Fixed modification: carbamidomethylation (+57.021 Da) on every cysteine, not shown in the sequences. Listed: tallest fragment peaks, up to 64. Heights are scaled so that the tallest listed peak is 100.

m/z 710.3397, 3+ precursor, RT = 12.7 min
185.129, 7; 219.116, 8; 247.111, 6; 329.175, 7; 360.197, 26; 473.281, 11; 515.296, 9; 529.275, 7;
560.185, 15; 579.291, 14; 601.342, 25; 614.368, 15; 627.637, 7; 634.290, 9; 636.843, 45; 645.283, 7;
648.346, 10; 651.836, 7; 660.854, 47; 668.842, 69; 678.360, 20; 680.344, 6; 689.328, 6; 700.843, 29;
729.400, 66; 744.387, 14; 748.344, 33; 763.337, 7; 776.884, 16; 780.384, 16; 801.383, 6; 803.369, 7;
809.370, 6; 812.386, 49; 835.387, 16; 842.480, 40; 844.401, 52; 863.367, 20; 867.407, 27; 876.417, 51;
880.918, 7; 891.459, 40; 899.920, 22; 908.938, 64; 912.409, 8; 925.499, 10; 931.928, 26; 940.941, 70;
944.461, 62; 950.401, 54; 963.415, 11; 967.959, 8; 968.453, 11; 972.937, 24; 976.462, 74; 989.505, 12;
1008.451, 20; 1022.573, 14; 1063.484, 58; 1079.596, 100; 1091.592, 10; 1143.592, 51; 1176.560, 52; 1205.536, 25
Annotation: 185.13 b_2, 515.30 y_4-CH4SO, 579.29 y_4, 678.36 y_5, 812.39 y_13-CH4SO 2+, 835.39 y_13-H2O 2+, 844.40 y_13 2+, 899.92 y_14-NH3 2+, 940.94 y_15-CH4SO 2+, 944.46 b_8-NH3, 972.94 y_15 2+, 976.46 y_16-CH4SO 2+, 989.51 y_8-CH4SO, 1008.45 y_16 2+, 1205.54 b_10
First choice: LAEQAERYDEM(ox)VVEM(ox)RK [90%]
Modified residues: oxidation on M11 and oxidation on M15 | Formula: C88H145N25O32S2 | Error: +2.1 ppm | Share of listed intensity explained: 28% | Backbone bonds with an ion: 6 of 16 | Neutral mass: 2127.997 Da

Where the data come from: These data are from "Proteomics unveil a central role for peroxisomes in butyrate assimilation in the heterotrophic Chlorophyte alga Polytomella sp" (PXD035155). Derived from Polytomella sp. SAG 198.80. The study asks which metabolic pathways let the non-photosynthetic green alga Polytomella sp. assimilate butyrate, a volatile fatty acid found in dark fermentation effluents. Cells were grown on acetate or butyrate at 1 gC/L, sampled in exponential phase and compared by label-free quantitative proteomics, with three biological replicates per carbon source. Total cell proteins stacked in 12% SDS-PAGE, in-gel trypsin digestion; nanoLC-MS/MS on Ultimate 3000 RSLCnano with C18 column (80 min gradient) and Q Exactive HF; label-free MS1 quantification. Recorded for this sample: strain: SAG 198.80; material: cells; medium: HBP medium with butyrate (1 gC/L); time: exponential growth phase. Cleaved with trypsin. The instrument used was Q Exactive HF.